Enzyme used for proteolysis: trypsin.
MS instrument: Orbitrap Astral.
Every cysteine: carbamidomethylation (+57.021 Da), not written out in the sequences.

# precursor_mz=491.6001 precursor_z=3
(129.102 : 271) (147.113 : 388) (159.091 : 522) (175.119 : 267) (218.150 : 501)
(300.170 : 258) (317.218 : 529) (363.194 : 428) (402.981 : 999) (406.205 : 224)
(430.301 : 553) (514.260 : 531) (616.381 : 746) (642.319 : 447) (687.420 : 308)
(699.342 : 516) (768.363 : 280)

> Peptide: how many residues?
The peptide is 14 residues long.

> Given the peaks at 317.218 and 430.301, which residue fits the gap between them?
The spacing of 113.083 matches leucine or isoleucine (L/I), whose residue mass is 113.084.

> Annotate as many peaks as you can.
* 147.113 = y1 +K
* 218.150 = y2 +A
* 317.218 = y3 +V
* 430.301 = y4 +L
* 616.381 = y5 +W
* 687.420 = y6 +A
* 514.260 = b4
* 642.319 = b6 +AG
* 699.342 = b7 +G
* 129.102 = y1-H2O
* 768.363 = b8-H2O
* 300.170 = internal WL
* 159.091 = Imm-W

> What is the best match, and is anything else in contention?
LRDEAGGSAWLVAK
Est. probability: 0.99

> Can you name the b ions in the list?
b4, b6 and b7.

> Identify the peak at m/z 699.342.
The peak at m/z 699.342 is assigned to b7, which represents the first 7 residues (LRDEAGG), charge 1+.